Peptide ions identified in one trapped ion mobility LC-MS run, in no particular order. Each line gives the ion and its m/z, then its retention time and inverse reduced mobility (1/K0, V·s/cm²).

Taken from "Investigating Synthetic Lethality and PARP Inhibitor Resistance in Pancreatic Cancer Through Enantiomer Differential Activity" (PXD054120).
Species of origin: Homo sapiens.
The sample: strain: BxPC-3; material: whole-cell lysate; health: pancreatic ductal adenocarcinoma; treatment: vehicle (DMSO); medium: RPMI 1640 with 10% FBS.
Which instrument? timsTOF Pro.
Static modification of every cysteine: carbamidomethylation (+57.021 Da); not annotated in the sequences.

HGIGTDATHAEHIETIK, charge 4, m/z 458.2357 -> 1/K0 0.801, RT 19.0 min
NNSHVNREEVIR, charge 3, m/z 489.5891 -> 1/K0 0.779, RT 11.9 min
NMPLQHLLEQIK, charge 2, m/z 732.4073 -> 1/K0 1.039, RT 42.5 min
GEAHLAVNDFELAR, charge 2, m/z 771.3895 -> 1/K0 1.023, RT 32.5 min
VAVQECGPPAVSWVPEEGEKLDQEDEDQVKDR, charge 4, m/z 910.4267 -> 1/K0 1.115, RT 34.3 min
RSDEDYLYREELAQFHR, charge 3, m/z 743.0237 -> 1/K0 0.937, RT 31.0 min
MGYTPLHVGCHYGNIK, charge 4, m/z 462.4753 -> 1/K0 0.838, RT 25.5 min
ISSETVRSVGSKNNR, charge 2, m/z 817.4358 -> 1/K0 1.100, RT 44.6 min
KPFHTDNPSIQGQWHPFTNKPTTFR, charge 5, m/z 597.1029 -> 1/K0 0.907, RT 28.4 min
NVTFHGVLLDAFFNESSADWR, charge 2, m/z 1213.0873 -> 1/K0 1.275, RT 58.7 min
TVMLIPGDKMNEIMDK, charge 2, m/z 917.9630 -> 1/K0 1.154, RT 38.5 min
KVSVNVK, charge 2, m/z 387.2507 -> 1/K0 0.747, RT 8.2 min
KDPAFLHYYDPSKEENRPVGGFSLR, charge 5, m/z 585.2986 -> 1/K0 0.916, RT 34.0 min
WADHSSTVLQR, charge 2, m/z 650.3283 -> 1/K0 0.946, RT 19.7 min
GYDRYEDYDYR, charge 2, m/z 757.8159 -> 1/K0 1.026, RT 22.8 min
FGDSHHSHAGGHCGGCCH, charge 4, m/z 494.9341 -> 1/K0 0.814, RT 6.9 min
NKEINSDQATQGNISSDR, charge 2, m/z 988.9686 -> 1/K0 1.123, RT 16.0 min
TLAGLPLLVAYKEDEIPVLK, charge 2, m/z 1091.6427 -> 1/K0 1.359, RT 52.4 min
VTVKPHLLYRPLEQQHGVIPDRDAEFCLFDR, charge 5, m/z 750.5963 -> 1/K0 1.016, RT 37.6 min
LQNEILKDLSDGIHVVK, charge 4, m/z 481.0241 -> 1/K0 0.799, RT 41.1 min
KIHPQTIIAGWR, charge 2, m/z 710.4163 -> 1/K0 1.003, RT 26.5 min
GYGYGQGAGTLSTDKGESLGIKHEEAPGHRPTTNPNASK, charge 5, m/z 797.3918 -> 1/K0 1.077, RT 21.6 min
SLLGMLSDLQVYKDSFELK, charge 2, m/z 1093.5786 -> 1/K0 1.346, RT 57.0 min
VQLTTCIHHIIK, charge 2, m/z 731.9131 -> 1/K0 1.066, RT 26.0 min
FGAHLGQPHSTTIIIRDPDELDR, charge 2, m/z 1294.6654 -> 1/K0 1.272, RT 30.8 min
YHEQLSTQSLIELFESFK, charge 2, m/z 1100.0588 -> 1/K0 1.244, RT 57.6 min
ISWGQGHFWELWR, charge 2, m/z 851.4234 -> 1/K0 1.105, RT 47.1 min
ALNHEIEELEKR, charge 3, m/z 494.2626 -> 1/K0 0.785, RT 23.7 min
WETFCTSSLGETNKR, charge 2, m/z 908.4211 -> 1/K0 1.121, RT 28.6 min
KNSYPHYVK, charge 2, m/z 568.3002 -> 1/K0 0.906, RT 32.3 min